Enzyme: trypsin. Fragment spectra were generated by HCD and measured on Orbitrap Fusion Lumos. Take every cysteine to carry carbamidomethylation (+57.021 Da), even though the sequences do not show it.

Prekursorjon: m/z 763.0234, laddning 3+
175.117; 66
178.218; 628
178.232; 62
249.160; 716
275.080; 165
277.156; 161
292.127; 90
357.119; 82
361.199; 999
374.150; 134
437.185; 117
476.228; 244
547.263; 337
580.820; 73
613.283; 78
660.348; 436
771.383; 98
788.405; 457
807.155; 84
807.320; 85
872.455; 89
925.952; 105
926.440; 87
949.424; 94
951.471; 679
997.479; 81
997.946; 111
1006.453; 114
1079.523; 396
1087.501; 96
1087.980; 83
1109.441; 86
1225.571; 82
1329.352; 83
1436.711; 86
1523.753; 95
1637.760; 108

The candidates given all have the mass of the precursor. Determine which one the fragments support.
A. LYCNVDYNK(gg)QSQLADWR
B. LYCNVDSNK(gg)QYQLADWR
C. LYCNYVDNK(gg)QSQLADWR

(B)

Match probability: 0.99
What each peak is: 175.117 (y1) | 361.199 (y2) | 476.228 (y3) | 547.263 (y4) | 660.348 (y5) | 788.405 (y6) | 951.471 (y7) | 1079.523 (y8) | 1637.760 (y12) | 925.952 (y14²⁺) | 1087.501 (y16²⁺) | 277.156 (b2) | 437.185 (b3) | 771.383 (y6-NH3) | 249.160 (a2) | 275.080 (int. CN) | 374.150 (int. CNV)